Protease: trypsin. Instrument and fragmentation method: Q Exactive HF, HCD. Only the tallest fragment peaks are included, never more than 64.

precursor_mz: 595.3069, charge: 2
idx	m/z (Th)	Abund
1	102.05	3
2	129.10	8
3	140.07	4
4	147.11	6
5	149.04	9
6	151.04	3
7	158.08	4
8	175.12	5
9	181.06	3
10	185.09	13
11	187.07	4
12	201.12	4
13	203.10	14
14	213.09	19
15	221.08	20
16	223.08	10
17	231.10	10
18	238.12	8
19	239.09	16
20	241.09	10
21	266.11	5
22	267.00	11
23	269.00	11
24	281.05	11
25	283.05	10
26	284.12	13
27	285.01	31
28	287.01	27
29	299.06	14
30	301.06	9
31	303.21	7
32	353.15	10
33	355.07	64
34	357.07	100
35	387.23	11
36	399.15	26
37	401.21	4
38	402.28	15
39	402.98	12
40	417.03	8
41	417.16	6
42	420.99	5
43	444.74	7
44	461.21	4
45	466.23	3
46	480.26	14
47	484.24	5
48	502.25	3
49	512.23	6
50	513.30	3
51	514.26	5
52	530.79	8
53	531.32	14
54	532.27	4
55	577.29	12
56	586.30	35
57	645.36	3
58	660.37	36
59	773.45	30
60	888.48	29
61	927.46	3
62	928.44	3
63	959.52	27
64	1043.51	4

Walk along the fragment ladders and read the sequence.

Charge 2+ and m/z 595.3069 put the neutral mass of the precursor at 1188.599 Da.

From a start of water plus a proton (19.018), the y ions read from the C-terminal end:
y1 147.11: +128.09 = K
y2 303.21: +156.10 = R
y3 402.28: +99.07 = V
y4 531.32: +129.04 = E
y5 660.37: +129.05 = E
y6 773.45: +113.08 = L/I
y7 888.48: +115.03 = D
y8 959.52: +71.04 = A
From the last y ion to the whole peptide (MH+): 230.09 = a gap that could be E + T

b series, reading in from the N-terminus, initial value a proton (1.007):
b2 231.10: +230.09 = a gap that could be E + T, or M + V
b(n) 417.16: +186.06 = a gap that could be W, or A + D, or E + G
b(n) 1043.51: +626.35 = a gap (residues unknown)
Subtracting water and the last b ion from MH+: 128.09 = K

Combined: {230.09}ADLEEVRK. These steps give only the mass of each gap. Any L could be I.

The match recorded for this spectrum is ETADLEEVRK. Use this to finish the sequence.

The gap of 230.09 is ET, calculated 230.090.
Whole peptide: calculated 1188.599 Da, measured 1188.599.

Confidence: confident
Marked peaks: a1 at 102.05, y1-H2O at 129.10, y1 at 147.11, AD internal at 187.07, a2 at 203.10, b2-H2O at 213.09, b2 at 231.10, b3-H2O at 284.12, y2 at 303.21, y6^2+ at 387.23, b4-H2O at 399.15, y3 at 402.28, b4 at 417.16, y7^2+ at 444.74, y8^2+ at 480.26, b5-H2O at 512.23, EEVR internal at 514.26, y9^2+ at 530.79, y4 at 531.32, prec-H2O^2+ at 586.30, y5 at 660.37, y6 at 773.45, y7 at 888.48, y8 at 959.52, b9 at 1043.51